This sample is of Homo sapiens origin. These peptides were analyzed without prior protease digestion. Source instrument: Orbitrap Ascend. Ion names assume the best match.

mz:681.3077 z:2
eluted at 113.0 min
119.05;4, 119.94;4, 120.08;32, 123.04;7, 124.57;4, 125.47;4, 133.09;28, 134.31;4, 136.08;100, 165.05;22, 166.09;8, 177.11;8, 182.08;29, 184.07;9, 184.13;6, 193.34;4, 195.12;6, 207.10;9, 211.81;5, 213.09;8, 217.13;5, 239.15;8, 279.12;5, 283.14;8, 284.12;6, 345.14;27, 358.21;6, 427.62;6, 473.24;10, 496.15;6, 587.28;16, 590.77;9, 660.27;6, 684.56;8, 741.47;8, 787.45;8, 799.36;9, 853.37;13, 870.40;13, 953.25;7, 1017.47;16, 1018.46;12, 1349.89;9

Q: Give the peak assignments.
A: y1 +Y 182.08; y2 +Y 345.14; b3 +PFL 358.21; b4 +D 473.24; b5 +N 587.28; b7 +PD 799.36; b8 +A 870.40; b9 +F 1017.47; y5-H2O 660.27; b8-NH3 853.37; a2 217.13; PD internal 213.09; PDA internal 284.12; imm(F) 120.08; imm(Y) 136.08

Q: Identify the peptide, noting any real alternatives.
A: PFLDNPDAFYY
Match confidence: almost certain
Could also be: n/a

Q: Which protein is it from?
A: Pleckstrin (PLEK, P08567), residues 208 to 218.

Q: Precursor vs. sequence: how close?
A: The calculated m/z equals 681.3061; accordingly, the error equals +2.4 ppm.

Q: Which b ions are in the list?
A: b3, b4, b5, b7, b8 and b9.